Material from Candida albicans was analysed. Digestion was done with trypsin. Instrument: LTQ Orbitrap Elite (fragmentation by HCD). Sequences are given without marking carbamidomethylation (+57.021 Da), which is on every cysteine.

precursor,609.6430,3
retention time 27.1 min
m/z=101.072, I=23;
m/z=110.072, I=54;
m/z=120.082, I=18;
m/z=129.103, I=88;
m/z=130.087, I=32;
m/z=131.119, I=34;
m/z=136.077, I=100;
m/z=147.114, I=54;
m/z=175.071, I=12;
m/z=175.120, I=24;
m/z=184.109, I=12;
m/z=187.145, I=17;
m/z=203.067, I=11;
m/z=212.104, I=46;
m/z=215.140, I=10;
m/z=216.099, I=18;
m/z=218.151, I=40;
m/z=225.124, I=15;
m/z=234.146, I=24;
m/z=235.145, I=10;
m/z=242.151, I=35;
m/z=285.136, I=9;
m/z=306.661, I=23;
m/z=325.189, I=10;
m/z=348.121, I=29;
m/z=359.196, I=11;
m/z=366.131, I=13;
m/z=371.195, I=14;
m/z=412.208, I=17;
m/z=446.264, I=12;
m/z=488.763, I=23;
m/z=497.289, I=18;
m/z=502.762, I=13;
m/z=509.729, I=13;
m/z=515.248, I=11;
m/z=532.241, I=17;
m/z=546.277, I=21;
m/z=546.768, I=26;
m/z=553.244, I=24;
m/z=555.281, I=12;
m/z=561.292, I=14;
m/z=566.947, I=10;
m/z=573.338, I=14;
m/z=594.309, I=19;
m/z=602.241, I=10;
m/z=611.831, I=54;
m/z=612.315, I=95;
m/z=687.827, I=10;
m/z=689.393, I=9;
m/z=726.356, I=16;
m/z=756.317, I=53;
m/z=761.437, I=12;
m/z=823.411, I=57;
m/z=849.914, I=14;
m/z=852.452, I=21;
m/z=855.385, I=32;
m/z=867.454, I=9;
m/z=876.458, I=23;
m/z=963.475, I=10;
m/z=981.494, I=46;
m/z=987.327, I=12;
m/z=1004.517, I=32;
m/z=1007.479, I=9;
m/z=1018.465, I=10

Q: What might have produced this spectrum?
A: KPNLHGYGHPNPPNER (prob. 99%)

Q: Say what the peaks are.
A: H immonium (110.07) | Y immonium (136.08) | y1 (175.12) | y5^2+ (306.66) | internal-PNL (325.19) | y7^2+ (412.21) | b9^2+ (502.76) | y15^3+ (566.95) | y5-18 (594.31) | y5 (612.32) | y12^2+ (687.83) | y6 (726.36) | y7 (823.41) | y15^2+ (849.91) | b8 (867.45) | b9 (1004.52)